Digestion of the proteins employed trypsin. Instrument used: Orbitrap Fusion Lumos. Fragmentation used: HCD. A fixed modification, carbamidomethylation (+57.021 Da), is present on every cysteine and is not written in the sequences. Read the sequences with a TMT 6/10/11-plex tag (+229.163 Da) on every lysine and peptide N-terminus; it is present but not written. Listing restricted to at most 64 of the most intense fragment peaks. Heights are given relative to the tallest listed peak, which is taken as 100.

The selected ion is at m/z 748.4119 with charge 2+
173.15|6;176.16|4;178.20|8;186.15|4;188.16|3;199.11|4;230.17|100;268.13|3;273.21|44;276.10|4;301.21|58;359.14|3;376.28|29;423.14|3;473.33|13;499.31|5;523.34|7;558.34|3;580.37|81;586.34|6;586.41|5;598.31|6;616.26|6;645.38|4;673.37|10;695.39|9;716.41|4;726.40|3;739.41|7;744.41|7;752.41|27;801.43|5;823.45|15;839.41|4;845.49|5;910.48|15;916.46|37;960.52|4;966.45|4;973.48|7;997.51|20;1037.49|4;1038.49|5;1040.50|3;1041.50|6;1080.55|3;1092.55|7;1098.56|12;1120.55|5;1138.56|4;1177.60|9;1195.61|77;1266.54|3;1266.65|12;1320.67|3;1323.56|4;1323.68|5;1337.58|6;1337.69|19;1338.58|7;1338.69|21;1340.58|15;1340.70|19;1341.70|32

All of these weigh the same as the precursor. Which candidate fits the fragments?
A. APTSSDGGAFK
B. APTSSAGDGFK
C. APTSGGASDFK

B
b and y ions matched to peaks: 14 for A, 20 for B and 12 for C.

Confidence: very high
What each peak is:
ion	m/z
y1	376.28
y2	523.34
y3	580.37
y4	695.39
y5	752.41
y6	823.45
y7	910.48
y8	997.51
y9	1098.56
y10	1195.61
y10++	598.31
b1	301.21
b3	499.31
b4	586.34
b5	673.37
b6	744.41
b7	801.43
b8	916.46
b9	973.48
b10	1120.55
y9-H2O	1080.55
y10-H2O	1177.60
b6-H2O	726.40
a1	273.21
a4	558.34
a5	645.38
a6	716.41
a10	1092.55
prec-H2O++	739.41
int. PT	199.11
tag ion	230.17